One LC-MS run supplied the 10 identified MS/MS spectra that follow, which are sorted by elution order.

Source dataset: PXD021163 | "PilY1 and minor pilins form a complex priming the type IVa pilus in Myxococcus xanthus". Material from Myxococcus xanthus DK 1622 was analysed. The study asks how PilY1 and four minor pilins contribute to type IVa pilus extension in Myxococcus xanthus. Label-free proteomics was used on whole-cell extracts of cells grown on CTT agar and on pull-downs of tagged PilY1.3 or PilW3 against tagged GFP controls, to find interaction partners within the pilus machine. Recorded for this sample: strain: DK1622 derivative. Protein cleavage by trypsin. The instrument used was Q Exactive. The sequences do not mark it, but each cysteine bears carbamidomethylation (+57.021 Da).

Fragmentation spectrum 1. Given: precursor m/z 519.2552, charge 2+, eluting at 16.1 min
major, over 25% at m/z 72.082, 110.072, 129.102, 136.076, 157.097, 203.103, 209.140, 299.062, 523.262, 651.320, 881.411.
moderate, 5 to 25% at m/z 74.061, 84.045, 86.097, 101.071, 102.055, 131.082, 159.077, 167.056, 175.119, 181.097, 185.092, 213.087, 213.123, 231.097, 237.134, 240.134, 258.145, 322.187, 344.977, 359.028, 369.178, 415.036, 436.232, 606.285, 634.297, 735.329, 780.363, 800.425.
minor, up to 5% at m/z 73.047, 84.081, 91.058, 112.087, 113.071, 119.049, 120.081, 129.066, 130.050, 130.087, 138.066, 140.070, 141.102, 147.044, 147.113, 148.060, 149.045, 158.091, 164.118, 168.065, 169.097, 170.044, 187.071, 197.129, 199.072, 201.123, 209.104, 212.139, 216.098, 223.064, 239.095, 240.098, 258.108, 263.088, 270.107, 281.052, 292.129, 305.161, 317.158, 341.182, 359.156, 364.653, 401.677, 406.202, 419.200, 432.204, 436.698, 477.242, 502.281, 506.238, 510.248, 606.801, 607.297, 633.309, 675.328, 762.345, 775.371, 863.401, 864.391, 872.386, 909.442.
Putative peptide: GVTEQSNFR
Estimated probability: 99%
Cleavages seen: 7 of 8
Fragment annotation:
72.082: V immonium
74.061: T immonium
84.045: E-18 immonium
101.071: Q immonium
102.055: E immonium
112.087: R-17 immonium
120.081: F immonium
129.102: a2
157.097: b2
158.091: y1-17
175.119: y1
201.123: internal-VT
203.103: internal-TE-28
213.087: internal-TE-18
216.098: internal-QS
231.097: internal-TE
240.098: internal-EQ-18
240.134: b3-18
258.108: internal-EQ
258.145: b3
305.161: y2-17
317.158: y5-18^2
322.187: y2
359.156: internal-TEQ
369.178: b4-18
419.200: y3-17
432.204: y7-18^2
436.232: y3
506.238: y4-17
510.248: precursor-18^2
523.262: y4
633.309: y5-18
634.297: y5-17
651.320: y5
780.363: y6
864.391: y7-17
881.411: y7

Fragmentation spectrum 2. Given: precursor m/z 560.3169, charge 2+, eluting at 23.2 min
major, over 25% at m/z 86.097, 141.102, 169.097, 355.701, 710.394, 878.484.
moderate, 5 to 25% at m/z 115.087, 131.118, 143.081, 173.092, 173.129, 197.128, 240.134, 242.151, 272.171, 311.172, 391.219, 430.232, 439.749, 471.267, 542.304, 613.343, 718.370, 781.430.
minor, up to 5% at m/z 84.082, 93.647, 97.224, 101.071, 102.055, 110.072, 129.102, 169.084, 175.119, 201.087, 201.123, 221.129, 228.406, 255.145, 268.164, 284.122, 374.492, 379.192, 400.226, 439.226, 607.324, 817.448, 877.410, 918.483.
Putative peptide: AAVPAPAAAQPR
Estimated probability: 90%
Cleavages seen: 10 of 11
Fragment annotation:
101.071: Q immonium
115.087: a2
141.102: internal-PA-28
143.081: b2
169.097: internal-PA
175.119: y1
197.128: internal-VP
240.134: internal-APA
242.151: b3
255.145: y2-17
268.164: internal-AVP
272.171: y2
311.172: internal-APAA
355.701: y7^2
391.219: y8^2
400.226: y3
439.226: internal-PAAAQ
439.749: y9^2
471.267: y4
542.304: y5
613.343: y6
710.394: y7
781.430: y8
878.484: y9

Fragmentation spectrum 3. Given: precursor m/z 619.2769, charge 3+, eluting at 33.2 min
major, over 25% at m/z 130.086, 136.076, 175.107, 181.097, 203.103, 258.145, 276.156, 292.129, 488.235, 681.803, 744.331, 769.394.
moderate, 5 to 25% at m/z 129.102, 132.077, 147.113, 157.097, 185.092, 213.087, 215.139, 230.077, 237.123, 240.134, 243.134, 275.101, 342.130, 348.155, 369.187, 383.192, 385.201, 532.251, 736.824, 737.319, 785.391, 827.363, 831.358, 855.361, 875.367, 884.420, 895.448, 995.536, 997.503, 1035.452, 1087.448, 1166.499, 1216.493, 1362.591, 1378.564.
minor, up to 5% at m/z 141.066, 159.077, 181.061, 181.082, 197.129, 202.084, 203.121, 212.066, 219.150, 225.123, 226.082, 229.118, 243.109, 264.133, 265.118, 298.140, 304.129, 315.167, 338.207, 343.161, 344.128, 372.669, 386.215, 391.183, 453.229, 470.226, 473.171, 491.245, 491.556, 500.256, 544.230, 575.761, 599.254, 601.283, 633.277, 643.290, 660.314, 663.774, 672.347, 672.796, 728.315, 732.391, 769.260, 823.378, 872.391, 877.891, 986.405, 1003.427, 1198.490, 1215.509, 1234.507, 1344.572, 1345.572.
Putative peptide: TTYQPDRYPDMPDEK
Estimated probability: 99%
Cleavages seen: 10 of 14
Fragment annotation:
129.102: y1-18
130.086: y1-17
136.076: Y immonium
147.113: y1
175.107: a2
185.092: b2-18
203.103: b2
213.087: internal-PD
237.123: internal-TY-28
258.145: y2-18
264.133: internal-YQ-28
265.118: internal-TY
276.156: y2
292.129: internal-YQ
342.130: internal-PDE
344.128: internal-PDM
348.155: b3-18
369.187: internal-PDR
391.183: y3
470.226: y4-18
473.171: internal-MPDE
488.235: y4
532.251: internal-PDRY
575.761: y9^2
633.277: y10^2
672.796: y11-18^2
681.803: y11^2
736.824: y12-18^2
737.319: y12-17^2
744.331: internal-PDRYPD
827.363: y13^2
831.358: y7
855.361: b14^2
877.891: y14^2
1345.572: y11-17
1362.591: y11

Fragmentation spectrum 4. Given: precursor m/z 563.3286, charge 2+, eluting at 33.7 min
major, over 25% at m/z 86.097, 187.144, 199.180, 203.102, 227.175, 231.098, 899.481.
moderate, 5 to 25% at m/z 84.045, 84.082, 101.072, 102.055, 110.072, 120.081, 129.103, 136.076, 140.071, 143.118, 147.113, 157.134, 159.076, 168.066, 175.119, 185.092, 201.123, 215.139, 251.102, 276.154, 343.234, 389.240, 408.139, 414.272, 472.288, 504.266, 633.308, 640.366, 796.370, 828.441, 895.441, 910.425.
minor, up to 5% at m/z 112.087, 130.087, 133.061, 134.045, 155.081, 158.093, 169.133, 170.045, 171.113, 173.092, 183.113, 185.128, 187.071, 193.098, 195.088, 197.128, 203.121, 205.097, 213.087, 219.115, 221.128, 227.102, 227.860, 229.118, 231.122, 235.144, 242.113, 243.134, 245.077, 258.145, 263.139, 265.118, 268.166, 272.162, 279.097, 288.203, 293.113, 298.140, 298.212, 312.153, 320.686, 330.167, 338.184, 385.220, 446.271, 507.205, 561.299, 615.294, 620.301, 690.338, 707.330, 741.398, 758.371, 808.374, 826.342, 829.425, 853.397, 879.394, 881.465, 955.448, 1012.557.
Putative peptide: ILASTPEAPVK
Estimated probability: 99%
Cleavages seen: 8 of 10
Fragment annotation:
84.045: E-18 immonium
84.082: K-17 immonium
86.097: L/I immonium
102.055: E immonium
129.103: y1-18
130.087: y1-17
147.113: y1
199.180: a2
227.175: b2
268.166: internal-APV
272.162: y5^2
298.140: internal-PEA
298.212: b3
320.686: y6^2
343.234: y3
414.272: y4
640.366: y6
828.441: y8
881.465: y9-18
899.481: y9
1012.557: y10

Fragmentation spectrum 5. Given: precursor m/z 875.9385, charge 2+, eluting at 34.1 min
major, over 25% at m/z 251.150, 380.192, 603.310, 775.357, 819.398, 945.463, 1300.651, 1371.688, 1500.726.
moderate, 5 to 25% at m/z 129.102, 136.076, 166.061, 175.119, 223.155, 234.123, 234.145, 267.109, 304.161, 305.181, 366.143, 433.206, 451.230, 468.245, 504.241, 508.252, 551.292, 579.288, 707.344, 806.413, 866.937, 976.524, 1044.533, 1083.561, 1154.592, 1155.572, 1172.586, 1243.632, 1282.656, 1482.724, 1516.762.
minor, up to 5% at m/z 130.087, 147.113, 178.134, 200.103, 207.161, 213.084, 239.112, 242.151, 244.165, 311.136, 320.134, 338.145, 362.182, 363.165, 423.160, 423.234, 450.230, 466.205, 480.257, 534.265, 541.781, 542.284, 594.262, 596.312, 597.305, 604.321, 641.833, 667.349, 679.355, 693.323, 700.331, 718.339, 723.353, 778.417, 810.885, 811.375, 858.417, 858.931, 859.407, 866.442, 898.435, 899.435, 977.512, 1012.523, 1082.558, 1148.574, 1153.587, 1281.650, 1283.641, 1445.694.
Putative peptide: LHEAGAQVAVGDVAEER
Estimated probability: 99%
Cleavages seen: 15 of 16
Fragment annotation:
175.119: y1
200.103: internal-AQ
223.155: a2
239.112: internal-HE-28
251.150: b2
267.109: internal-HE
304.161: y2
320.134: internal-HEA-18
338.145: internal-HEA
362.182: b3-18
380.192: b3
423.234: a4
433.206: y3
451.230: b4
480.257: a5
504.241: y4
508.252: b5
551.292: a6
579.288: b6
603.310: y5
679.355: a7
700.331: y6-18
707.344: b7
718.339: y6
775.357: y7
778.417: a8
806.413: b8
810.885: y16-17^2
819.398: y16^2
866.937: precursor-18^2
945.463: y9
976.524: b10
1044.533: y10
1148.574: b12
1155.572: y11-17
1172.586: y11
1243.632: y12
1300.651: y13
1371.688: y14
1482.724: y15-18
1500.726: y15
Likely co-fragmented peptide: AAIQAGRDDLAAQYASK, charge 2, m/z 874.95; its peaks: y1 147.113, y2 234.145, y3 305.181, y4 468.245, b9 898.435, b11 1082.558, b13 1281.650

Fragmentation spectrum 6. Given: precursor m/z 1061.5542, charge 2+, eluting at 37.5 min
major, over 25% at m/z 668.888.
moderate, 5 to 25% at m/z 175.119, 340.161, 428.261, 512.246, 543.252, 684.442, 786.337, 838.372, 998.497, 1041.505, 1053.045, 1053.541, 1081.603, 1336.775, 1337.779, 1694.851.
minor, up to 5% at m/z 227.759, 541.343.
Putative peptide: SQQQAQDVRPQSEVLPVGR
Estimated probability: 90%
Cleavages seen: 6 of 18
Fragment annotation:
175.119: y1
428.261: y4
541.343: y5
543.252: b5
668.888: y12^2
786.337: b7
1041.505: b9
1053.045: precursor-17^2
1053.541: precursor-17^2 iso1
1081.603: y10
1336.775: y12
1337.779: y12 iso1
1694.851: b15

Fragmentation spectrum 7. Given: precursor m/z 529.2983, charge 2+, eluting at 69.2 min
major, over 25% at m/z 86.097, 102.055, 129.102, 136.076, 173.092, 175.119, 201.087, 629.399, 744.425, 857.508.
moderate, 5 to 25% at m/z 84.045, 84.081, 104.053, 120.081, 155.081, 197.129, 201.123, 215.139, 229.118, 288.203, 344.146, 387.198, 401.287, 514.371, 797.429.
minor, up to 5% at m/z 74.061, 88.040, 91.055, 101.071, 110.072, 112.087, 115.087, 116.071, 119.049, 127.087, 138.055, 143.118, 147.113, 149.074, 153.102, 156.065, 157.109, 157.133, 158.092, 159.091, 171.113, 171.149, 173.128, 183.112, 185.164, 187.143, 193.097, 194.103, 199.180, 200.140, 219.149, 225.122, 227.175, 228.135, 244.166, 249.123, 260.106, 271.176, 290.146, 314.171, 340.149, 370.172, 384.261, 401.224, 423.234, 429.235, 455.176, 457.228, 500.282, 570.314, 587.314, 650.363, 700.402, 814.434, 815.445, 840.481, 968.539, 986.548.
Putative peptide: AELDDILLR
Estimated probability: 99%
Cleavages seen: 8 of 8
Fragment annotation:
84.045: E-18 immonium
86.097: L/I immonium
88.040: D immonium
102.055: E immonium
112.087: R-17 immonium
157.109: y1-18
158.092: y1-17
173.092: a2
175.119: y1
199.180: internal-IL-28
201.087: b2
201.123: internal-LD-28
227.175: internal-IL
229.118: internal-LD
271.176: y2-17
288.203: y2
314.171: b3
344.146: internal-LDD
384.261: y3-17
401.287: y3
457.228: internal-LDDI
514.371: y4
629.399: y5
744.425: y6
840.481: y7-17
857.508: y7
968.539: y8-18
986.548: y8

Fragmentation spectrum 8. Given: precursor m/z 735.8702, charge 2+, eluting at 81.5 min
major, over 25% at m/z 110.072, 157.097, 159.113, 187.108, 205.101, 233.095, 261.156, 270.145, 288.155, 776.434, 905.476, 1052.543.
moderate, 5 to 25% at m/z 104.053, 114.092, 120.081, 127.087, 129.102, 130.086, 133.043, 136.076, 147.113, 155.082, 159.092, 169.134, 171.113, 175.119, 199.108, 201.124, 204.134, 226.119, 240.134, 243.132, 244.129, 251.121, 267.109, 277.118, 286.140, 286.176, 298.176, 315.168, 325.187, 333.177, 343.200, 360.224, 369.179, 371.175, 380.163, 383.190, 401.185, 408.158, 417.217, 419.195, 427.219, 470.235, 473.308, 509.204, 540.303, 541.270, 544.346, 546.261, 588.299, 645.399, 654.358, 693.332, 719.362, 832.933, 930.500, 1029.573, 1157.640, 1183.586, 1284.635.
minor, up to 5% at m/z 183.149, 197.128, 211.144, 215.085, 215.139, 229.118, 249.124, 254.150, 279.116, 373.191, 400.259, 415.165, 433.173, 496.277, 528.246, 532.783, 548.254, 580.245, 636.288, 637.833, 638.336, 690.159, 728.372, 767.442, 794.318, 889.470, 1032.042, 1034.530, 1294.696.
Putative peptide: SVTMFEMTALVNK
Estimated probability: 99%
Cleavages seen: 11 of 12
Fragment annotation:
104.053: M immonium
120.081: F immonium
129.102: y1-18
130.086: y1-17
147.113: y1
159.113: a2
187.108: b2
201.124: internal-VT
205.101: internal-TM-28
215.085: internal-TM-18
233.095: internal-TM
244.129: y2-17
249.124: internal-FE-28
251.121: internal-MF-28
261.156: y2
270.145: b3-18
277.118: internal-FE
279.116: internal-MF
286.176: internal-TAL
288.155: b3
343.200: y3-17
360.224: y3
380.163: internal-TMF
401.185: b4-18
408.158: internal-MFE
417.217: internal-MTAL
419.195: b4
433.173: internal-EMTA
473.308: y4
509.204: internal-TMFE
544.346: y5
548.254: b5-18
645.399: y6
776.434: y7
905.476: y8
1034.530: y9-18
1052.543: y9
1183.586: y10
1284.635: y11

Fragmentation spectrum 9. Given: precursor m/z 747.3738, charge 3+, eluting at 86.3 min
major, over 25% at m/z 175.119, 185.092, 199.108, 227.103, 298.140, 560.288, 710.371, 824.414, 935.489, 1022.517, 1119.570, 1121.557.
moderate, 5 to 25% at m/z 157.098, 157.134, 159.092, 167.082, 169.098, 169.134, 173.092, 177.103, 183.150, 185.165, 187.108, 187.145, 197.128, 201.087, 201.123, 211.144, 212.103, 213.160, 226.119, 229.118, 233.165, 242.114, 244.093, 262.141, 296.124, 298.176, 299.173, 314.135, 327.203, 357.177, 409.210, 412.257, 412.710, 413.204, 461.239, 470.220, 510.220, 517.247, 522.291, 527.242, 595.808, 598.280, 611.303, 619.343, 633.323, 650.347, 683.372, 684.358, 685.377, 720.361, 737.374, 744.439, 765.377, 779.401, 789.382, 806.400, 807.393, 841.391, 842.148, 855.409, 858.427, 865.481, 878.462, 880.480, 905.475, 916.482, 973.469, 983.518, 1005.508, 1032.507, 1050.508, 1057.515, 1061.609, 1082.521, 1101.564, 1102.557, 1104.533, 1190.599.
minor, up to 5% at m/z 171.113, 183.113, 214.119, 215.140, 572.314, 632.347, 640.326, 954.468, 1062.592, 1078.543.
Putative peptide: SPLPSEVNPEAPSGLDQLFDK
Estimated probability: 99%
Cleavages seen: 15 of 20
Fragment annotation:
157.098: a2
167.082: b2-18
169.098: internal-AP
171.113: internal-GL
173.092: internal-EA-28
183.150: internal-PL-28
185.092: b2
199.108: internal-PE-28
201.087: internal-EA
201.123: internal-EV-28
211.144: internal-PL
212.103: internal-NP
214.119: internal-VN
227.103: internal-PE
229.118: internal-EV
242.114: internal-PSG
244.093: internal-DQ
262.141: y2
296.124: internal-PSE-18
298.140: internal-PEA
298.176: b3
314.135: internal-PSE
357.177: internal-LDQ
409.210: y3
413.204: internal-PSEV
522.291: y4
527.242: internal-PSEVN
560.288: y10^2
595.808: y11^2
598.280: internal-PSGLDQ
611.303: b6
632.347: y5-18
633.323: y5-17
650.347: y5
710.371: b7
765.377: y6
806.400: b8-18
807.393: b8-17
824.414: b8
878.462: y7
935.489: y8
1022.517: y9
1032.507: b10-18
1050.508: b10
1101.564: y10-18
1104.533: b11-17
1119.570: y10
1121.557: b11
1190.599: y11
Likely co-fragmented peptide: FLAQHDEIQVPVFVTNLSGK, charge 3, m/z 748.07; its peaks: y6 619.343, y8 865.481, b8 954.468, b9 1082.521

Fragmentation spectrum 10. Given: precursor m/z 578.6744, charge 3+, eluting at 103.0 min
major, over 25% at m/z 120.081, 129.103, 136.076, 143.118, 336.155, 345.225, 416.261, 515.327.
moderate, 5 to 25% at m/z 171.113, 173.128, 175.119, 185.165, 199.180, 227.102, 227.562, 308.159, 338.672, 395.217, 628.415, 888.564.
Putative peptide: GLPEAHLQLFLVALGR
Estimated probability: 90%
Cleavages seen: 7 of 15
Fragment annotation:
120.081: F immonium
143.118: a2
171.113: b2
175.119: y1
227.102: internal-PE
345.225: y3
416.261: y4
515.327: y5
628.415: y6
888.564: y8